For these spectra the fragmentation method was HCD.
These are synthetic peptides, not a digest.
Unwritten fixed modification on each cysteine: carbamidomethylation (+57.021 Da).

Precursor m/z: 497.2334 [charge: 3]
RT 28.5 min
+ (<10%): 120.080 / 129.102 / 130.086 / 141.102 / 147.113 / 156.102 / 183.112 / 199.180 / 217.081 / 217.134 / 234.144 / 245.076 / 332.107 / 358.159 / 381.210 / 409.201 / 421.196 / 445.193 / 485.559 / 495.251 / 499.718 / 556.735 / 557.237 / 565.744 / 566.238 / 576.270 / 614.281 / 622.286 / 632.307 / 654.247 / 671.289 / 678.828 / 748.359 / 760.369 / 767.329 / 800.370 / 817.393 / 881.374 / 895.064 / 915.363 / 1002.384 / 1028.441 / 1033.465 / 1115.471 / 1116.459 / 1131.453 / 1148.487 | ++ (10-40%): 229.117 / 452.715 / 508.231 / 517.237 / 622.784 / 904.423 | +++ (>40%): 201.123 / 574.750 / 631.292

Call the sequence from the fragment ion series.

The precursor at m/z 497.2334 with charge 3+ has a neutral mass of 1488.678 Da.

y series read C-terminus first; origin at water plus a proton (19.018):
y1 147.113: +128.095 = K
y2 234.144: +87.031 = S
y3 381.210: +147.066 = F
y4 495.251: +114.041 = N
y5 632.307: +137.056 = H
y6 760.369: +128.062 = Q
y7 817.393: +57.024 = G
y8 904.423: +87.030 = S
y9 1033.465: +129.042 = E
y10 1148.487: +115.022 = D
Last y ion to whole peptide (MH+): 341.20 = a gap (residues unknown)

From these steps alone: (341.20 Da)DESGQHNFSK.

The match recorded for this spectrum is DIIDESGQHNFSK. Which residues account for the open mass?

341.20 Da is DII, whose residues add up to 341.195.
Calculated mass 1488.684 Da; observed 1488.678 Da.

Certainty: 0.99
Ions assigned:
120.080  Imm-F
129.102  y1-H2O
130.086  y1-NH3
147.113  y1
201.123  a2
217.081  int(ES)
229.117  b2
234.144  y2
245.076  int(DE)
332.107  int(DES)
358.159  int(IDE)
381.210  y3
409.201  y7++
421.196  y11+++
445.193  int(IDES)
452.715  y8++
495.251  y4
508.231  y9-H2O++
517.237  y9++
565.744  y10-H2O++
566.238  y10-NH3++
574.750  y10++
622.286  y11-H2O++
622.784  y11-NH3++
631.292  y11++
632.307  y5
678.828  y12-H2O++
760.369  y6
800.370  y7-NH3
817.393  y7
904.423  y8
1033.465  y9
1131.453  y10-NH3
1148.487  y10